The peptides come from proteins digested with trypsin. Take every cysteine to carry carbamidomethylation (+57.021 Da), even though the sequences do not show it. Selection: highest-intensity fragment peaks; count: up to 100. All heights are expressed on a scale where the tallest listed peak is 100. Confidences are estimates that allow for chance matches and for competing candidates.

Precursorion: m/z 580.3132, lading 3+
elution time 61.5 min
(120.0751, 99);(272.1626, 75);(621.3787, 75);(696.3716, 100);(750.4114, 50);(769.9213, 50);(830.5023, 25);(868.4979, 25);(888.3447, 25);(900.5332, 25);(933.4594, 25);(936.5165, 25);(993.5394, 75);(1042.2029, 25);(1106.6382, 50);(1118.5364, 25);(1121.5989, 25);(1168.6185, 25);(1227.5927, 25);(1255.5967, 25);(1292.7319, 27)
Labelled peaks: 696.3716 (y12^2); 272.1626 (y2); 621.3787 (y5); 993.5394 (y8); 750.4114 (y6); 769.9213 (y13^2); 1106.6382 (y9); 936.5165 (y7); 1118.5364 (b10)
Possible sequences: {"LSFVGELGWELHVPR": "high"}
Calculated monoisotopic mass: 1737.9202 Da
Intensity explained: 58%
Precursor neutral mass: 1737.918 Da